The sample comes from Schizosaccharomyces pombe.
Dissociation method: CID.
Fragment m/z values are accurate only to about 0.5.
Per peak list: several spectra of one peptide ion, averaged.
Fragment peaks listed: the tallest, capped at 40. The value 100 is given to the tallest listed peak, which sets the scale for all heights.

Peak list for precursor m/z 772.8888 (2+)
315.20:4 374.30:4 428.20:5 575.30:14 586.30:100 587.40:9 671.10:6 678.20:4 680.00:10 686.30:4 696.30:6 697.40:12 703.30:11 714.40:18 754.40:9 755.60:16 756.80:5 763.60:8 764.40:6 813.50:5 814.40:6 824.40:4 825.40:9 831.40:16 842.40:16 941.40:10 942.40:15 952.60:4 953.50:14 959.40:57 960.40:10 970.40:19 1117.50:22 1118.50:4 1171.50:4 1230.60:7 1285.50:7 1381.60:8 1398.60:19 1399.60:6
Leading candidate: GEQLFQQQPDNIK, almost certain, 99%
PTMs: none
Formula: C67H105N19O23
Calculated monoisotopic mass: 1543.7631 Da
Share of listed intensity explained: 88%
Protein match: Mitochondrial import receptor subunit tom20 (tom20, O14225)
Residues: 92-104
Protein's organism: Schizosaccharomyces pombe
Order taken from the database: G1-E2, P9-D10
Fragment ions: 315.20 = b(3)+ | 374.30 = y(3)+ | 428.20 = b(4)+ | 575.30 = b(5)+ | 586.30 = y(5)+ | 587.40 = y(5)+ 13C | 680.00 = y(11)++ | 686.30 = b(6)-NH3+ | 696.30 = y(6)-H2O+ | 697.40 = y(6)-NH3+ | 703.30 = b(6)+ | 714.40 = y(6)+ | 814.40 = b(7)-NH3+ | 824.40 = y(7)-H2O+ | 825.40 = y(7)-NH3+ | 831.40 = b(7)+ | 842.40 = y(7)+ | 941.40 = b(8)-H2O+ | 942.40 = b(8)-NH3+ | 953.50 = y(8)-NH3+ | 959.40 = b(8)+ | 960.40 = b(8)+ 13C | 970.40 = y(8)+ | 1117.50 = y(9)+ | 1118.50 = y(9)+ 13C | 1171.50 = b(10)+ | 1230.60 = y(10)+ | 1285.50 = b(11)+ | 1381.60 = b(12)-NH3+ | 1398.60 = b(12)+ | 1399.60 = b(12)+ 13C